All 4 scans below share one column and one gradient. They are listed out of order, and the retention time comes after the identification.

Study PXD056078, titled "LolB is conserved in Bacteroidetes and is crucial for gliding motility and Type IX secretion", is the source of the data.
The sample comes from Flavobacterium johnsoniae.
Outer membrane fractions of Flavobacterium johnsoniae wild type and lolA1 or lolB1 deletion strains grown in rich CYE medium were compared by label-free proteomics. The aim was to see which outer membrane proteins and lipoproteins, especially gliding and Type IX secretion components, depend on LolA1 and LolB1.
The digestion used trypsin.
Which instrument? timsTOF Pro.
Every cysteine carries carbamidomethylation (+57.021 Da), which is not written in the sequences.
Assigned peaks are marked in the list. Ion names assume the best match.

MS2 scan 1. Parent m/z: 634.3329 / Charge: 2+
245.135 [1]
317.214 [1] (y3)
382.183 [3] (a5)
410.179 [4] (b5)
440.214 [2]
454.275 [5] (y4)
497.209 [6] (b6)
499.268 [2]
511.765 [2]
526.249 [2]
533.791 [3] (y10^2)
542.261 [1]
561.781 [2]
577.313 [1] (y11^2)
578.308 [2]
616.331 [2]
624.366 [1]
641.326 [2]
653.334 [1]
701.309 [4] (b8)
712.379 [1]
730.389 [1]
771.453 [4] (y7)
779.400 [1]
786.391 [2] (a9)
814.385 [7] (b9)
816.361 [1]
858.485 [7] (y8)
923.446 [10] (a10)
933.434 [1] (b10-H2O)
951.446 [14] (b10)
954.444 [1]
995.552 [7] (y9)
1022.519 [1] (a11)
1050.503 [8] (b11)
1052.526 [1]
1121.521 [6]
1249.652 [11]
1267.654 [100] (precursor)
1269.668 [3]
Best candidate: GGSAHSFGIHVAK (0.99)
Retention time: 17.4 min

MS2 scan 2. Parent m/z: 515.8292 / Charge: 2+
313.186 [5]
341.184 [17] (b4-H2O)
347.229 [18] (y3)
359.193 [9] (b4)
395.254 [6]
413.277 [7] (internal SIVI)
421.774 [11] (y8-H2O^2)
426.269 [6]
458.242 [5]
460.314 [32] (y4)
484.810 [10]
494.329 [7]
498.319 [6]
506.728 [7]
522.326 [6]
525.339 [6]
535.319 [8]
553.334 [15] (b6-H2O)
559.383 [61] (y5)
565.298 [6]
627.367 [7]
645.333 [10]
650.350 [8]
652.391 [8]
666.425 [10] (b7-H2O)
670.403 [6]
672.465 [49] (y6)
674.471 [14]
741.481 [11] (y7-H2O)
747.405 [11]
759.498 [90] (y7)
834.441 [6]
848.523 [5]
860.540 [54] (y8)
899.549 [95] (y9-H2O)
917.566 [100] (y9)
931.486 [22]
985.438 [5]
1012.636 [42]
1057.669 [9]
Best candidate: LGTSIVIVTK (0.99)
Apparently also in the isolation window: VPSPENFIK, 2+, precursor 515.78. Ions: y5 650.350, y6 747.405, y7 834.441, y8 931.486
Retention time: 33.2 min

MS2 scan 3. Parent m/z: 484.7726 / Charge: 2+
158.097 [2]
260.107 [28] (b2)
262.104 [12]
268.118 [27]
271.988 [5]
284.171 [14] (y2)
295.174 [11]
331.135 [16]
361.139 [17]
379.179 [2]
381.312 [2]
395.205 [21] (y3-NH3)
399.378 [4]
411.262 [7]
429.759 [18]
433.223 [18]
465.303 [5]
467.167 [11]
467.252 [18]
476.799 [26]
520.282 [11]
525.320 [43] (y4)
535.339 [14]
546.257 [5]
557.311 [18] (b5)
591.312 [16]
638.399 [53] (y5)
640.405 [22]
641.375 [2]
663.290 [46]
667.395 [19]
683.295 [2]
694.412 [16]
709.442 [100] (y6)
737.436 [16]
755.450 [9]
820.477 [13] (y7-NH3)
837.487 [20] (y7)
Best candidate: MQALLQHK (0.99)
Retention time: 17.0 min

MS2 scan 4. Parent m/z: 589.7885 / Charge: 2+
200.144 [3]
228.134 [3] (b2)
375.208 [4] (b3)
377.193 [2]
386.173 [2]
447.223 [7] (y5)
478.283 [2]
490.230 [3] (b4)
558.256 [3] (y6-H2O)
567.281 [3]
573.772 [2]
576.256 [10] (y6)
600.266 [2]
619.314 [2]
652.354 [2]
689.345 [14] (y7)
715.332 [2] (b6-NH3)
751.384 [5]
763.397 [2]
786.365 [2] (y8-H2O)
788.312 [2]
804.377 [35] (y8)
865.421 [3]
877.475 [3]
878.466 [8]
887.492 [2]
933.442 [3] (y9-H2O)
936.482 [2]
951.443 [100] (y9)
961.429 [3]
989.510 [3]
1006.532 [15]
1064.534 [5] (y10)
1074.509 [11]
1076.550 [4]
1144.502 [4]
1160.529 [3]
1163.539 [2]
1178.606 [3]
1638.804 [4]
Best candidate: NIFDIEGGGEK (0.99)
Retention time: 34.9 min